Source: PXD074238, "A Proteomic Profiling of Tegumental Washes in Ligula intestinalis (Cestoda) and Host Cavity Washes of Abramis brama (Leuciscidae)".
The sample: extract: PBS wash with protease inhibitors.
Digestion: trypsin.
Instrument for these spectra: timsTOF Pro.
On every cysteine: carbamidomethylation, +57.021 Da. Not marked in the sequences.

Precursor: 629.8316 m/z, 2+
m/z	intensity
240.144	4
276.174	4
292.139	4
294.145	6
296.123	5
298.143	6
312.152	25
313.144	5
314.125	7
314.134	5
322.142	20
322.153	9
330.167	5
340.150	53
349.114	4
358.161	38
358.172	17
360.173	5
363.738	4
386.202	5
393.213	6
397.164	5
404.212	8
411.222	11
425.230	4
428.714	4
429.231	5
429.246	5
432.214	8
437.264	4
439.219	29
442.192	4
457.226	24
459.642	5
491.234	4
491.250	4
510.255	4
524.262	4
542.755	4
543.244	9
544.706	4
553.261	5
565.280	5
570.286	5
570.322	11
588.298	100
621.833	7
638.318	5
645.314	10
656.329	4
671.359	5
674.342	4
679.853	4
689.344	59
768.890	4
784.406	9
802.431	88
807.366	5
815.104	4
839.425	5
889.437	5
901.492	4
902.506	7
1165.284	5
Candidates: {"(fo)-IDTVLTPSEQK": 0.90}
Elemental formula: C54H91N13O21; Mass error: +2.7 ppm; Matched intensity: 62%; Bond coverage: 6 of 10; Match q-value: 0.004; Precursor neutral mass: 1257.649 Da
Ions assigned:
404.212,y3
491.250,y4
588.298,y5
689.344,y6
802.431,y7
901.492,y8
358.161,b3
457.226,b4
570.322,b5
671.359,b6
386.202,y3-H2O
570.286,y5-H2O
784.406,y7-H2O
340.150,b3-H2O
439.219,b4-H2O
330.167,a3
429.231,a4
296.123,int PSE-H2O
314.134,int PSE
442.192,int PSEQ